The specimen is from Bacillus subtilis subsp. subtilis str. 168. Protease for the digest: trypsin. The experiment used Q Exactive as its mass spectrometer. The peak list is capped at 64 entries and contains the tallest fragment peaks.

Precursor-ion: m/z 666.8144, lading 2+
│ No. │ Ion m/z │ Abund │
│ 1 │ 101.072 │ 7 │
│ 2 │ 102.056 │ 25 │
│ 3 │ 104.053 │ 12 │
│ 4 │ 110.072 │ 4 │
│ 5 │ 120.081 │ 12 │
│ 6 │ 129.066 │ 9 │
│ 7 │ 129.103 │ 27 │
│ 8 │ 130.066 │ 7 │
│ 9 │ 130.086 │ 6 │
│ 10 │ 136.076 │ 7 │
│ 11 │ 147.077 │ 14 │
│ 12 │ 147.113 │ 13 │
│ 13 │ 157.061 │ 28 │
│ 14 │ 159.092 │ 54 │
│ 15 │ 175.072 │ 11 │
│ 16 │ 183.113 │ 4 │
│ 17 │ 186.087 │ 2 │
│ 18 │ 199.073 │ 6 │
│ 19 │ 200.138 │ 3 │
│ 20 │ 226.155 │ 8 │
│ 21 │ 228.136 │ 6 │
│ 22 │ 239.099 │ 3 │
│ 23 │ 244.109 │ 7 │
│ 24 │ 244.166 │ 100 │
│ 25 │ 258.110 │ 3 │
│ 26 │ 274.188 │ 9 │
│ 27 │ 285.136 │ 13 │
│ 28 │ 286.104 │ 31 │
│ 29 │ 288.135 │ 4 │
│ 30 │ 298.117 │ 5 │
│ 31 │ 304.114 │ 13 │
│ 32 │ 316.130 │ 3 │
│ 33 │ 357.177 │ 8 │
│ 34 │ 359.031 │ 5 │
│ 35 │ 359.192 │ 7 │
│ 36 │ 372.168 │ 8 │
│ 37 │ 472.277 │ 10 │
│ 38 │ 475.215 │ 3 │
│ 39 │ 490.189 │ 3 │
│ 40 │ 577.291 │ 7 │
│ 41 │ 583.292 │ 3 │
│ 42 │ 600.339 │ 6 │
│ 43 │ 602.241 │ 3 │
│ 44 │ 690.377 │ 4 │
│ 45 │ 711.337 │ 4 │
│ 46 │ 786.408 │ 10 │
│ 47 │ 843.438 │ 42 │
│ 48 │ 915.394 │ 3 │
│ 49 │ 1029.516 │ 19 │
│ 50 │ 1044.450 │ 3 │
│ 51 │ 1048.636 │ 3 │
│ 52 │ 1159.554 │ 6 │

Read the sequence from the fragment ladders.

The precursor, m/z 666.8144 with charge state 2+, has neutral mass 1331.614 Da.

y series from the C-terminal end, starting value H2O + H+ (19.018):
y1 147.113: +128.095 = K
y2 244.166: +97.053 = P
y3 359.192: +115.026 = D
y4 472.277: +113.085 = L/I
y5 600.339: +128.062 = Q
y6 786.408: +186.069 = W
y7 843.438: +57.030 = G
y8 1029.516: +186.078 = W
MH+ minus the last y ion: 303.11 = a stretch that the mass alone does not identify

Here is the b series, read from the N-terminus and starting from a proton (1.007):
b2 175.072: +174.065 = a gap that could be A + C, or S + S
b3 304.114: +129.042 = E
b4 490.189: +186.075 = W

Sequence with mass gaps: <174.065>EWGWQLDPK. I and L are not distinguished.

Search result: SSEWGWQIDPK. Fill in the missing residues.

174.065 = SS (calculated 174.064)
Its calculated mass is 1331.615 Da, and the precursor gives 1331.614.

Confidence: secure
Peak identities: 147.113 (y1), 244.166 (y2), 359.192 (y3), 472.277 (y4), 600.339 (y5), 786.408 (y6), 843.438 (y7), 1029.516 (y8), 175.072 (b2), 304.114 (b3), 490.189 (b4), 129.103 (y1-H2O), 130.086 (y1-NH3), 226.155 (y2-H2O), 157.061 (b2-H2O), 286.104 (b3-H2O), 147.077 (a2), 244.109 (int WG), 288.135 (int EW-CO), 298.117 (int EW-H2O), 316.130 (int EW), 357.177 (int QID), 372.168 (int GWQ), 101.072 (immonium Q), 102.056 (immonium E), 159.092 (immonium W)